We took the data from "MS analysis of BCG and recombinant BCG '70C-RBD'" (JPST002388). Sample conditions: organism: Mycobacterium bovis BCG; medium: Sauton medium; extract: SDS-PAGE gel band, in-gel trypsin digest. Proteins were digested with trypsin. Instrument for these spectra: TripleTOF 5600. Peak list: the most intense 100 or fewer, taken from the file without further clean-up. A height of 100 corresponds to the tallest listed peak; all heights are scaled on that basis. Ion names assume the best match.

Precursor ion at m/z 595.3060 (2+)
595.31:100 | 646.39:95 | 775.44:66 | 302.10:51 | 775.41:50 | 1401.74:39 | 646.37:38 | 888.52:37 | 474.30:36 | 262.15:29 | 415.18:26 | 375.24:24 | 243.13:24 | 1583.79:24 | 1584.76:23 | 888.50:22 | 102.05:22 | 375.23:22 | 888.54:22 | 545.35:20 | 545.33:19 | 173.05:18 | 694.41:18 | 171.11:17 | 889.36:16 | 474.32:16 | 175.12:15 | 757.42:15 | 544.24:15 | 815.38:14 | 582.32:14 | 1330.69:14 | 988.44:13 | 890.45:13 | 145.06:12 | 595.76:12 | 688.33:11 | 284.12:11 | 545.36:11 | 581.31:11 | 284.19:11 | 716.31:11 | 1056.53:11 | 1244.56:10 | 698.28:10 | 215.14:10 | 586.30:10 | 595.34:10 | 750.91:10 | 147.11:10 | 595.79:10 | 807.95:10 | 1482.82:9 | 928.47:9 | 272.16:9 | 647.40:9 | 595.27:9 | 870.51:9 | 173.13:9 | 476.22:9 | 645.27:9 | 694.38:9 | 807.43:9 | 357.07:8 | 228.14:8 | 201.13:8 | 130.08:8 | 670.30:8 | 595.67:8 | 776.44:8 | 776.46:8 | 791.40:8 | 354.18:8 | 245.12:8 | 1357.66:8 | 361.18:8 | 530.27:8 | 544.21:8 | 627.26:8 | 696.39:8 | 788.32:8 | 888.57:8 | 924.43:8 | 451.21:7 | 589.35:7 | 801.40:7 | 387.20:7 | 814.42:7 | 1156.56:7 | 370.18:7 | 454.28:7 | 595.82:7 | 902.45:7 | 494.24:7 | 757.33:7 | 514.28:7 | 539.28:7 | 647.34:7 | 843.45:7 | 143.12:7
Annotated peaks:
* 145.06 = a2
* 173.05 = b2
* 175.12 = y1
* 245.12 = y2-NH3
* 262.15 = y2
* 302.10 = b3
* 375.24 = y3
* 415.18 = b4
* 474.30 = y4
* 544.24 = b5
* 545.35 = y5
* 586.30 = prec-H2O(2+)
* 595.31 = prec(2+)
* 627.26 = b6-H2O
* 645.27 = b6
* 646.39 = y6
* 716.31 = b7
* 757.42 = y7-H2O
* 775.44 = y7
* 815.38 = b8
* 870.51 = y8-H2O
* 888.52 = y8
* 928.47 = b9
Interpretation: DGELETAVISR 99%
Mods: none; Elemental formula: C49H84N14O20; Calculated mass: 1188.5986 Da; Mass error: -1.0 ppm; Share of listed intensity explained: 41%; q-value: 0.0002; Stretches of unproven order: D1-G2